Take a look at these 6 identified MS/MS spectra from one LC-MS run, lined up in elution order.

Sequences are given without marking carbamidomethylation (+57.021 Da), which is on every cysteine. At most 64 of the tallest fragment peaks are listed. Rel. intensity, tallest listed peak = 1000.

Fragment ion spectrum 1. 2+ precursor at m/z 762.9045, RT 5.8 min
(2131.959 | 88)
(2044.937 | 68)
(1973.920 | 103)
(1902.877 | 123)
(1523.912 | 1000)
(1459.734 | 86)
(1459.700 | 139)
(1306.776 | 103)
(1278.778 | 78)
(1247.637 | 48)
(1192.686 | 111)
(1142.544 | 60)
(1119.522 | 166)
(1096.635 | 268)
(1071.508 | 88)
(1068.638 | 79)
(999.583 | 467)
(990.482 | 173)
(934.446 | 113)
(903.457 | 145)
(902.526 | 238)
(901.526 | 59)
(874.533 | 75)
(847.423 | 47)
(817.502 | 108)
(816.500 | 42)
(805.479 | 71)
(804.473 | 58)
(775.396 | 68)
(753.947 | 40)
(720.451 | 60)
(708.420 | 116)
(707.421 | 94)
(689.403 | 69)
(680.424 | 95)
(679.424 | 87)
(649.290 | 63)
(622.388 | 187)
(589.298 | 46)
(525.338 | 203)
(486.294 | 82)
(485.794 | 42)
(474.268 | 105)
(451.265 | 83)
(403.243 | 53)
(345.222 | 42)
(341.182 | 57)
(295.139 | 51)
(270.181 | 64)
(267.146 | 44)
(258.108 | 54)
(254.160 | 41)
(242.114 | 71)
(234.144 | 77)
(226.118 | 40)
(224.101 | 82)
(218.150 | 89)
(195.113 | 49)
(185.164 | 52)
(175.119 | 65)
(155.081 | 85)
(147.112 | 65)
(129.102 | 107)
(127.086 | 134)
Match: VLGLAHSTTGPQESK
Conf.: 0.90
Modifications: none; Calculated mass: 1523.7944 Da
Annotation:
129.102	y1-18
147.112	y1
185.164	a2
234.144	y2
270.181	b3
934.446	y9
1071.508	y10
1142.544	y11
Likely interfering peptide: RPEKPVPPPPPIAK/2 at m/z 761.96, with y2 218.150, b2 254.160, y5 525.338, y6 622.388, b6 707.421, b7 804.473, y8 816.500, b8 901.526, b11 1192.686

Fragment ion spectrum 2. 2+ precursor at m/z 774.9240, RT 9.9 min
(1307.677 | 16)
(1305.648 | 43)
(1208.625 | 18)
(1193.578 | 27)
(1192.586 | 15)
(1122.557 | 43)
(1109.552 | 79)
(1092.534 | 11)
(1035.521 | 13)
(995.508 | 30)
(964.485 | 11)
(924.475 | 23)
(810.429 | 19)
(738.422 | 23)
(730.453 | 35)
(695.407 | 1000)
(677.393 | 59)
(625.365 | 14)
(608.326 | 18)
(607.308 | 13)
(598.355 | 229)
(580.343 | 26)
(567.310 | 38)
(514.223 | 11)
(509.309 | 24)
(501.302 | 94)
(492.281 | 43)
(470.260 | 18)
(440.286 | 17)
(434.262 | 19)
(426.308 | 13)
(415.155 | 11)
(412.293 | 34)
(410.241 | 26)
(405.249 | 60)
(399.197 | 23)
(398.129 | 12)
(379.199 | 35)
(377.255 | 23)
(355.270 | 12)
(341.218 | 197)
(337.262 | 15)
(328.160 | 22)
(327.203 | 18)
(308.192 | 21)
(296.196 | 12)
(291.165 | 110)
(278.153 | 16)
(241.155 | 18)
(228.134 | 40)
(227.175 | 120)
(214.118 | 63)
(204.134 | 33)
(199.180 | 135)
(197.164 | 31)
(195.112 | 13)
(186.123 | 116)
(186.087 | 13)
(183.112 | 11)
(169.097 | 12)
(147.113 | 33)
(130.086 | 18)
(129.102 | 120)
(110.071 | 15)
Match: LLNVNANDPPPISGK
Conf.: 0.99
Modifications: none; Calculated mass: 1547.8308 Da
Annotation:
129.102	y1-18
130.086	y1-17
147.113	y1
186.087	NA internal
186.123	y2-18
195.112	PP internal
199.180	a2
204.134	y2
214.118	NV internal
227.175	b2
228.134	LN internal
291.165	y3
327.203	LNV internal
328.160	NVN internal
341.218	b3
399.197	NVNA internal
405.249	PPPI internal
412.293	a4
415.155	NAND internal
440.286	b4
492.281	PPPIS internal
501.302	y5
580.343	y6-18
598.355	y6
625.365	b6
677.393	y7-18
695.407	y7
810.429	y8
924.475	y9
995.508	y10
1092.534	y11-17
1109.552	y11
1208.625	y12
1305.648	y13-17

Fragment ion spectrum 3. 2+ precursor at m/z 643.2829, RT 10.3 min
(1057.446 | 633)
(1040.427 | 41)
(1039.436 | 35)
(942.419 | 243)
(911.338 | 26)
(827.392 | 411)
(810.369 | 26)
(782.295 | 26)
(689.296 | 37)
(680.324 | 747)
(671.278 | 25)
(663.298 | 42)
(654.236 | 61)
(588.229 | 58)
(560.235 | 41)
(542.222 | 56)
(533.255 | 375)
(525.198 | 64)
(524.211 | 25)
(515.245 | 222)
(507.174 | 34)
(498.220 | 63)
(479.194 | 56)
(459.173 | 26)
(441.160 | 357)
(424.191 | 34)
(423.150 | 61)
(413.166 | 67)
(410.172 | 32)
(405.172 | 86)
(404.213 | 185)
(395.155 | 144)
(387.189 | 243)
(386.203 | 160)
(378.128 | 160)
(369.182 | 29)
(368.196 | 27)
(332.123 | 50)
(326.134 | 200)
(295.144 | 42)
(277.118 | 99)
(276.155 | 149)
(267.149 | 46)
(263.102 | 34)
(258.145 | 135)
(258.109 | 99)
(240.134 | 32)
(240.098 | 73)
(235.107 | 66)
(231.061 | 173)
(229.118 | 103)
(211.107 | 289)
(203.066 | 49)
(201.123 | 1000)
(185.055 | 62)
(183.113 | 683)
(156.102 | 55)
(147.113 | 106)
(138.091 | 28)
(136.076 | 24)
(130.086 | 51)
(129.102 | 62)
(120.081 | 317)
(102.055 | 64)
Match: EVDDFFEQEK
Conf.: 0.99
Modifications: none; Calculated mass: 1284.5510 Da
Annotation:
102.055	a1
120.081	imm. F
129.102	y1-18
130.086	y1-17
147.113	y1
201.123	a2
203.066	DD-28 internal
211.107	b2-18
229.118	b2
231.061	DD internal
235.107	DF-28 internal
240.098	EQ-18 internal
258.109	EQ internal
258.145	y2-18
263.102	DF internal
267.149	FF-28 internal
276.155	y2
277.118	FE internal
295.144	FF internal
326.134	b3-18
378.128	DDF internal
386.203	y3-18
387.189	y3-17
404.213	y3
410.172	DFF internal
441.160	b4-18
459.173	b4
515.245	y4-18
525.198	DDFF internal
533.255	y4
588.229	b5-18
663.298	y5-17
680.324	y5
810.369	y6-17
827.392	y6
942.419	y7
1039.436	y8-18
1040.427	y8-17
1057.446	y8

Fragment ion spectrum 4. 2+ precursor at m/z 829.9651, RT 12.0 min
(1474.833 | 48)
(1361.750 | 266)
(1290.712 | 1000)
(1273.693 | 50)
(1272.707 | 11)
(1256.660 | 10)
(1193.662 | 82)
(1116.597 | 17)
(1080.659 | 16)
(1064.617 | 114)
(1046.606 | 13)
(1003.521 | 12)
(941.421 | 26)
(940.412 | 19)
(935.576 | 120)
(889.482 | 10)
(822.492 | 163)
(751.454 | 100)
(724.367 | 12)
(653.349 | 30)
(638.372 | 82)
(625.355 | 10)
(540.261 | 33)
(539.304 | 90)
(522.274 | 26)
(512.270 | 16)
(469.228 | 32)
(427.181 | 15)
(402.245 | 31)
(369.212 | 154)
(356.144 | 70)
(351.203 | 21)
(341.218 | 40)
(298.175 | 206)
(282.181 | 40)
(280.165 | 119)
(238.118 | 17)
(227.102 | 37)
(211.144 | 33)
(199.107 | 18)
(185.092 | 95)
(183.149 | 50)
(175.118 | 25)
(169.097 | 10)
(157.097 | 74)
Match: SPIAPEELALVHNLR
Conf.: 0.99
Modifications: none; Calculated mass: 1657.9152 Da
Annotation:
157.097	a2
169.097	AP internal
175.118	y1
183.149	PI-28 internal
185.092	b2
199.107	PE-28 internal
211.144	PI internal
227.102	PE internal
280.165	b3-18
282.181	PIA internal
298.175	b3
341.218	a4
351.203	b4-18
356.144	PEE internal
369.212	b4
402.245	y3
427.181	APEE internal
469.228	PEEL internal
522.274	y4-17
539.304	y4
540.261	PEELA internal
638.372	y5
653.349	PEELAL internal
751.454	y6
822.492	y7
935.576	y8
1046.606	y9-18
1064.617	y9
1193.662	y10
1272.707	y11-18
1273.693	y11-17
1290.712	y11
1361.750	y12
1474.833	y13

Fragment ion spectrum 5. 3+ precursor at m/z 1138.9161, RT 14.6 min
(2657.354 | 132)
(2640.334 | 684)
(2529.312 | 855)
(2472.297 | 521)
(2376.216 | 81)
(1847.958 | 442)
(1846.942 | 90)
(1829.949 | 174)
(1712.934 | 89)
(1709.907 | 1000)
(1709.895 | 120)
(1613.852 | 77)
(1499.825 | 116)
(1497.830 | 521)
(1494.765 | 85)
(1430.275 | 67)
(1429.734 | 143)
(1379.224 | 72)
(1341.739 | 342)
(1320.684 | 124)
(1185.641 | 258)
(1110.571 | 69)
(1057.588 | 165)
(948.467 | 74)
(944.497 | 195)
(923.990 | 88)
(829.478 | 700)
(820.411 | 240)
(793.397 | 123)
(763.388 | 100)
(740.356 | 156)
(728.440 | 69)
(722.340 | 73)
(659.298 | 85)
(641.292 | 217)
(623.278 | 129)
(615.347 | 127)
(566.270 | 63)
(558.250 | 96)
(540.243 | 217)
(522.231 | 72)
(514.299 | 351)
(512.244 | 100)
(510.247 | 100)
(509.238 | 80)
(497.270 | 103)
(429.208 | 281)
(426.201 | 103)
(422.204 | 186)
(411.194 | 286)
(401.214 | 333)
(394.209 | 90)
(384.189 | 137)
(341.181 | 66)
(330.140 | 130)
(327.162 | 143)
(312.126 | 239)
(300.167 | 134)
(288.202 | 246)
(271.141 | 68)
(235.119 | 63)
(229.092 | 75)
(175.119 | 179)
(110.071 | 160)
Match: TGGGGVETVQGPGVSWVHPDGVGVQIDTITPEIR
Conf.: 0.99
Modifications: none; Calculated mass: 3413.7215 Da
Annotation:
110.071	imm. H
175.119	y1
229.092	GGGG internal
235.119	HP internal
271.141	GGGV internal
288.202	y2
312.126	b5-18
330.140	b5
341.181	PGVS internal
401.214	a6
411.194	b6-18
426.201	PDGVG internal
429.208	b6
497.270	y4-17
510.247	SWVH internal
514.299	y4
540.243	b7-18
558.250	b7
615.347	y5
641.292	b8-18
659.298	b8
728.440	y6
740.356	b9-18
829.478	y7
923.990	y17(2+)
944.497	y8
1057.588	y9
1185.641	y10
1320.684	y25-17(2+)
1341.739	y12
1497.830	y14
1709.907	y16
1829.949	y17-17
1846.942	y17
2472.297	y23
2529.312	y24
2640.334	y25-17
2657.354	y25

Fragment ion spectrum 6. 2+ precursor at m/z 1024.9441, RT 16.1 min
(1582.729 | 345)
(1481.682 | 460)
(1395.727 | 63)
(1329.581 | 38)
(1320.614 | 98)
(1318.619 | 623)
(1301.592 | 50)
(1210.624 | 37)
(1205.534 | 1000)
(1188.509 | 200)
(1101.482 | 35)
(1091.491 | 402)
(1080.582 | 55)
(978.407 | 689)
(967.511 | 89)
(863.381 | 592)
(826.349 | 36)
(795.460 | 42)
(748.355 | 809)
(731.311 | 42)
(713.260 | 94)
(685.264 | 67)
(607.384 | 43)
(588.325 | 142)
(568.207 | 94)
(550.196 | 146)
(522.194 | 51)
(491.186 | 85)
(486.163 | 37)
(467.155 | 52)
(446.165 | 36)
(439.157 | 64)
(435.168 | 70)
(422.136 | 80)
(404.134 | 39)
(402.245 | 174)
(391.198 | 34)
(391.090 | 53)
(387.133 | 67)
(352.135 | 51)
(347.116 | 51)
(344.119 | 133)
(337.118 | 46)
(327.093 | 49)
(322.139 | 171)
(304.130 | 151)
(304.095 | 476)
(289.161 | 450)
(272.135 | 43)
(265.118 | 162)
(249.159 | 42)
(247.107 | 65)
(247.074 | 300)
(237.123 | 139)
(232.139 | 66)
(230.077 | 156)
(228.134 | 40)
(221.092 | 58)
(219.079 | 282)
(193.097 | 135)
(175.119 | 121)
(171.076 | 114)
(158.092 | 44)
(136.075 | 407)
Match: DMGYTYLNIDDCWIGGR
Conf.: 0.99
Modifications: only the fixed ones; Calculated mass: 2047.8768 Da
Annotation:
136.075	imm. Y
158.092	y1-17
175.119	y1
193.097	GY-28 internal
219.079	a2
221.092	GY internal
228.134	LN internal
232.139	y2
237.123	YT-28 internal
247.074	b2
247.107	YT-18 internal
265.118	YT internal
272.135	y3-17
289.161	y3
304.095	b3
304.130	GYT-18 internal
322.139	GYT internal
347.116	CW internal
352.135	MGY internal
391.090	DDC internal
391.198	YLN internal
402.245	y4
467.155	b4
550.196	b5-18
568.207	b5
588.325	y5
713.260	b6-18
748.355	y6
826.349	b7-18
863.381	y7
978.407	y8
1091.491	y9
1188.509	y10-17
1205.534	y10
1301.592	y11-17
1318.619	y11
1481.682	y12
1582.729	y13

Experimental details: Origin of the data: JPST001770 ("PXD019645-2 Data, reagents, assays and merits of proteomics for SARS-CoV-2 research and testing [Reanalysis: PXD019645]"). The study provides deep-scale proteomes of cell lines used in SARS-CoV-2 research (Calu-3, Caco-2, ACE2-transfected A549 and Vero E6) and follows proteome changes in Vero E6 cells on viral infection. It also builds spectral libraries for DIA and PRM assays of SARS-CoV-2 proteins. The protease used was trypsin. Source instrument: Orbitrap Fusion Lumos.